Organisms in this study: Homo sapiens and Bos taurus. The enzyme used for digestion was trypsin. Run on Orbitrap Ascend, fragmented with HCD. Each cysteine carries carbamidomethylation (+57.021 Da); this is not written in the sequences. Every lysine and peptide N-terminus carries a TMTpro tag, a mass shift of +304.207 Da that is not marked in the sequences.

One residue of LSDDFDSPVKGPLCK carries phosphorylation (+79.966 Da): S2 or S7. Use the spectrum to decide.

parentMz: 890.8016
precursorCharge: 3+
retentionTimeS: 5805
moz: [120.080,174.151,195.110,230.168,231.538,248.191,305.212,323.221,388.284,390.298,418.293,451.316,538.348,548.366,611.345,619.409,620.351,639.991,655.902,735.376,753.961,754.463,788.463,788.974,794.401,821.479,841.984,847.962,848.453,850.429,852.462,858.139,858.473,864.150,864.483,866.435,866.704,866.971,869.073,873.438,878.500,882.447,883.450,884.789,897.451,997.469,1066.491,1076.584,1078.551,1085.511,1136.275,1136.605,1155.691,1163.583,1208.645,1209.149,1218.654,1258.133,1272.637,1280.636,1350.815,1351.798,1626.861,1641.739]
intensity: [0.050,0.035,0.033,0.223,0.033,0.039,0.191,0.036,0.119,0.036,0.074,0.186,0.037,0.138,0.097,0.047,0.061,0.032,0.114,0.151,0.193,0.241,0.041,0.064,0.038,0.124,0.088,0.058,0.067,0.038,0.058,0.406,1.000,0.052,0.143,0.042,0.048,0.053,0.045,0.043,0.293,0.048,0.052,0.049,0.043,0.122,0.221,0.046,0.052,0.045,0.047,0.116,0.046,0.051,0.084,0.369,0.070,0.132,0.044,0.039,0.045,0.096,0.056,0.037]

S7 accounts for b3+ at 620.351, b4+ at 735.376 and b6+ at 997.469, which S2 cannot do. The site is S7, and the peptide is written LSDDFDS[+79.9663]PVKGPLCK.

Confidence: 99%
Peak labels: imm. F (120.080), whole tag (305.212), a1+ (390.298), b1+ (418.293), y1+ (451.316), y2+ (611.345), b3+ (620.351), y6++ (655.902), b4+ (735.376), y8++ (753.961), y8++ M+1 (754.463), y4+ (821.479), b10-H3PO4++ (847.962), parent-H3PO4+++ (858.139), parent-H3PO4+++ M+1 (858.473), y5+ (878.500), b5+ (882.447), b5+ M+1 (883.450), parent-H2O+++ (884.789), b6+ (997.469), b7-H3PO4+ (1066.491)